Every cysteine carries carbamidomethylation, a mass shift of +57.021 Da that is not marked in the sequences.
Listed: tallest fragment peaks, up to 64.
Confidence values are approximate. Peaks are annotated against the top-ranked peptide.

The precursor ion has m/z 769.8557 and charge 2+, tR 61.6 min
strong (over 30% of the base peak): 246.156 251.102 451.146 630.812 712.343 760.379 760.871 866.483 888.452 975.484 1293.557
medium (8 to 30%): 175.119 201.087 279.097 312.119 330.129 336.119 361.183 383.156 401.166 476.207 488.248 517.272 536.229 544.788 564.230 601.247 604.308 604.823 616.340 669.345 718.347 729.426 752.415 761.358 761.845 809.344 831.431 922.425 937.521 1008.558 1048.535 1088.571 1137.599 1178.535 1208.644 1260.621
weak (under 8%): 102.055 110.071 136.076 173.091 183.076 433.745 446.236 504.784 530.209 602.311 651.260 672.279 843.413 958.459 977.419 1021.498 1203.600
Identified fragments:
- 136.08: Imm-Y
- 175.12: y1
- 246.16: y2
- 251.10: a2
- 279.10: b2
- 336.12: b3
- 361.18: y3
- 451.15: b4
- 476.21: y4
- 488.25: y9(2+)
- 544.79: y10(2+)
- 564.23: b5
- 604.31: y5
- 630.81: y12(2+)
- 651.26: b6
- 712.34: y13(2+)
- 718.35: y6
- 831.43: y7
- 888.45: y8
- 958.46: y9-17
- 975.48: y9
- 1088.57: y10
- 1178.54: b11
- 1203.60: y11
- 1260.62: y12
- 1293.56: b12
Top candidate: DYGDLSGLNKDDAR
Posterior probability: 99%
Modifications: none
Molecular formula: C63H99N19O26
Matched intensity: 56%
Backbone bonds with an ion: 13 of 13
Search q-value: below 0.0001
Residues the ladder does not order: none
Probable second peptide in the scan: EAEAEAAHIVAAAER, charge 2, m/z 769.38; its peaks: b2 201.09, b3 330.13, b4 401.17, y4 446.24, y5 517.27, b5 530.21, b6 601.25, y6 616.34, b7 672.28, y7 729.43, b8 809.34, y8 866.48, b9 922.43, y9 937.52, y10 1008.56, b10 1021.50, y11 1137.60, y12 1208.64

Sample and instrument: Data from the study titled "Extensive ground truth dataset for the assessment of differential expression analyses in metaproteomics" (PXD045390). Proteins were cut into peptides with trypsin. Run on Orbitrap Exploris 480, fragmented with HCD.